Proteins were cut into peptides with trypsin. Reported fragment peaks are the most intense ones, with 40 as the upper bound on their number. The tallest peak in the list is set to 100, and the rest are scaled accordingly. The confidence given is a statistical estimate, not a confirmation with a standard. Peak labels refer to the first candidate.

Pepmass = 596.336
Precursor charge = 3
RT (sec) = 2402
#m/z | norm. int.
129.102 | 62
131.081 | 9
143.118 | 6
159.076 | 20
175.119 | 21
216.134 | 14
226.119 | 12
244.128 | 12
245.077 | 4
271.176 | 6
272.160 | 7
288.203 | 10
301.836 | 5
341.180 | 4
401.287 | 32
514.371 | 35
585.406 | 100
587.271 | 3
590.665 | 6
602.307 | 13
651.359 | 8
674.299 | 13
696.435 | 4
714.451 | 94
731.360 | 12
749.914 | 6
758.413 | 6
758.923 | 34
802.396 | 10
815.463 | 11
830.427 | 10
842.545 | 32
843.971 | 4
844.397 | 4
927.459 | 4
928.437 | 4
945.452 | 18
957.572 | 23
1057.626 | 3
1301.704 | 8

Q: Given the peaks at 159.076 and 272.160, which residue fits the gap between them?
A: Gap 113.084: leucine or isoleucine (L/I), residue mass 113.084.

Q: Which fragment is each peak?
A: y1 (175.119), y2 (288.203), y3 (401.287), y4 (514.371), y5 (585.406), y6 (714.451), y7 (842.545), y8 (957.572), b2 (159.076), b3 (272.160), b7 (731.360), b8 (830.427), b9 (945.452), y2-NH3 (271.176), y6-H2O (696.435), y13-NH3++ (749.914), b4-H2O (341.180), a2 (131.081), prec-NH3+++ (590.665), int. SK (216.134), int. KD (244.128), int. DE (245.077)

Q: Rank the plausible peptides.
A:
1. TGLSKDEVDKEAILLR - almost certain

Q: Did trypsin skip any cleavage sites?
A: 2 skipped, after K5 and K10.

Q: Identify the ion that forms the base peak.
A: Peak m/z 585.406 -> y5: the last 5 residues (AILLR), charge 1+.

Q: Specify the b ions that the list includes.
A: b2, b3, b7, b8 and b9.

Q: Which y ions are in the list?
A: y1, y2, y3, y4, y5, y6, y7 and y8.